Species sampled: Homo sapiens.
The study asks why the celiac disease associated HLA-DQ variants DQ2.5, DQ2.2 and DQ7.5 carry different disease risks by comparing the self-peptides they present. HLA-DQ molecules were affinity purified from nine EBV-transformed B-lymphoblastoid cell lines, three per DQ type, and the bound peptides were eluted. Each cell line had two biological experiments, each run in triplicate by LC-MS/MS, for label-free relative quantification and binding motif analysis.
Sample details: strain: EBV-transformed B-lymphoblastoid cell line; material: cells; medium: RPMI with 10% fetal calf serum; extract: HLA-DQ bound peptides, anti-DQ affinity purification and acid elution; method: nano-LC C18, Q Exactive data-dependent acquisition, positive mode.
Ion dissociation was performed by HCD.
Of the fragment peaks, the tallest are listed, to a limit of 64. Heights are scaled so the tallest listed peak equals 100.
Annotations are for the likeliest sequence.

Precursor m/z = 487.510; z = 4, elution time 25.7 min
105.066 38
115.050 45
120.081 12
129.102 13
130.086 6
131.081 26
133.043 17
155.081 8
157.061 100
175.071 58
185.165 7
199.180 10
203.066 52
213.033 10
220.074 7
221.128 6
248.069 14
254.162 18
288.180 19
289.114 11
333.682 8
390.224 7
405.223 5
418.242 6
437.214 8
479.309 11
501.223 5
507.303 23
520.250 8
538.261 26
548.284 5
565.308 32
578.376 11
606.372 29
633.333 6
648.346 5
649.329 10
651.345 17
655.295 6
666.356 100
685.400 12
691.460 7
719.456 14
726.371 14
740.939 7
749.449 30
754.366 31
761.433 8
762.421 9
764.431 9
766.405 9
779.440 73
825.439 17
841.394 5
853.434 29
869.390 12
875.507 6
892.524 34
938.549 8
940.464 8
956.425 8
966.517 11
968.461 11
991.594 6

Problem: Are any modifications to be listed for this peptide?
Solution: Yes, it is modified: carbamidomethylation on C4.

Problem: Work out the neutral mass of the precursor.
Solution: Take the m/z, subtract 1.00728, multiply what remains by 4, and you get 1946.011 Da.

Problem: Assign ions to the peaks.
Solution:
| m/z | ion |
|---|---|
| 120.081 | immonium F |
| 129.102 | y1-18 |
| 130.086 | y1-17 |
| 133.043 | immonium C(cam) |
| 155.081 | int PG |
| 175.071 | a2 |
| 203.066 | b2 |
| 220.074 | int SC(+57.02)-28 |
| 248.069 | int SC(+57.02) |
| 254.162 | int PR |
| 333.682 | y5^2 |
| 390.224 | y6^2 |
| 405.223 | int TFR |
| 418.242 | y3 |
| 501.223 | int SC(+57.02)PR |
| 507.303 | int PRPGV |
| 520.250 | int TFRD |
| 548.284 | y4-17 |
| 565.308 | y4 |
| 606.372 | int PRPGVV |
| 648.346 | y5-18 |
| 649.329 | y5-17 |
| 666.356 | y5 |
| 740.939 | y13-17^2 |
| 749.449 | y13^2 |
| 761.433 | y6-18 |
| 762.421 | y6-17 |
| 779.440 | y6 |
| 892.524 | y7 |
| 956.425 | b9 |
| 991.594 | y8 |

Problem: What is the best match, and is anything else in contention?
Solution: SDSC(+57.02)PRPGVVLLTFRDK
Conf.: high, 99%